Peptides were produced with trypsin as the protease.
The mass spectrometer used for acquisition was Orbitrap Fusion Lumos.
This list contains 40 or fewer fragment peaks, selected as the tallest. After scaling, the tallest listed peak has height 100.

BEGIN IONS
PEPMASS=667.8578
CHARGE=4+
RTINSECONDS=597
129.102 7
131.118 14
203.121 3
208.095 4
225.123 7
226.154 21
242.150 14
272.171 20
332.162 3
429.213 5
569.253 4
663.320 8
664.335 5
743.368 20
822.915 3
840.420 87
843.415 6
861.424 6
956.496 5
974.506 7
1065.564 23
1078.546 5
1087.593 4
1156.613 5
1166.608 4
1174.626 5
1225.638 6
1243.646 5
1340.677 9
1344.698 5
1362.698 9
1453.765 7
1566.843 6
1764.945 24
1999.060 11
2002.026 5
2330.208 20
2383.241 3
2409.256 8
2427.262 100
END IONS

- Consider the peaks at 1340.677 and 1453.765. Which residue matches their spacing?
  The spacing comes out at 113.088. That corresponds to leucine or isoleucine (L/I), residue mass 113.084.

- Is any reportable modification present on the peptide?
  No modifications to list.

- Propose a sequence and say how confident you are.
  LQPPFSPHPTLLSSTPKPPGTSEPR
Confidence: high
Alternatives: none

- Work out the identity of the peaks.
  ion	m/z
b2-NH3	225.12
internal PK	226.15
b2	242.15
y2	272.17
internal PFS	332.16
internal PPFS	429.21
internal PPGTSE	569.25
internal PPFSPH	663.32
y7	743.37
y8	840.42
y10	1065.56
y22-H2O++	1156.61
y11	1166.61
y13	1340.68
y14	1453.77
y15	1566.84
y17	1764.95
y19	1999.06
y22	2330.21
y23-H2O	2409.26
y23	2427.26

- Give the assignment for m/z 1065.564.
  The ion at m/z 1065.564 is y10, corresponding to the last 10 residues (PKPPGTSEPR), charge 1+.